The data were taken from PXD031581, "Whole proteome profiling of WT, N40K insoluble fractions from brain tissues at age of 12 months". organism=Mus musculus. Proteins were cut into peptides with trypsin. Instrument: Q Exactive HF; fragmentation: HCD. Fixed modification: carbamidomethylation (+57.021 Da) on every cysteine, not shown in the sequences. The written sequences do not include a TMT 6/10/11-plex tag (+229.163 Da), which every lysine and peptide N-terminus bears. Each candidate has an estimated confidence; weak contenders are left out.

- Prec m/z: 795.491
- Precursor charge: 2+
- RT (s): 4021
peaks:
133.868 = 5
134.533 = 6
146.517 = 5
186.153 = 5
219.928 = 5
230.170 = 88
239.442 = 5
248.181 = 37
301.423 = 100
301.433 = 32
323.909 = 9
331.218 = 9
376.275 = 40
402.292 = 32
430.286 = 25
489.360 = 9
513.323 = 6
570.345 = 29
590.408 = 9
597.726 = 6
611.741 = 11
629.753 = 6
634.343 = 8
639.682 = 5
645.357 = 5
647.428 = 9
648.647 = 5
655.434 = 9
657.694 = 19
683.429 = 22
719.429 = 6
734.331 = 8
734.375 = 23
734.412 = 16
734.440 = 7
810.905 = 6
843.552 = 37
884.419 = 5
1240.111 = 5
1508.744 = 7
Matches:
  TVM[Oxidation]GLPVGTLK	high, 99%
Modifications: oxidation on M3; Intensity explained: 47%; Bond coverage: 8 of 10; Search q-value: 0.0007; Source protein: Ectonucleoside triphosphate diphosphohydrolase 2 (Entpd2, O55026); Protein positions: 357-367; Taxon: Mus musculus; Observed mass: 1588.967 Da; Residues the ladder does not order: M3-G4, P6-V7
Matched peaks: 376.275 = y1; 489.360 = y2; 590.408 = y3; 647.428 = y4; 843.552 = y6; 331.218 = b1; 430.286 = b2; 634.343 = b4; 513.323 = b3-CH4SO; 570.345 = b4-CH4SO; 683.429 = b5-CH4SO; 402.292 = a2; 230.170 = tag ion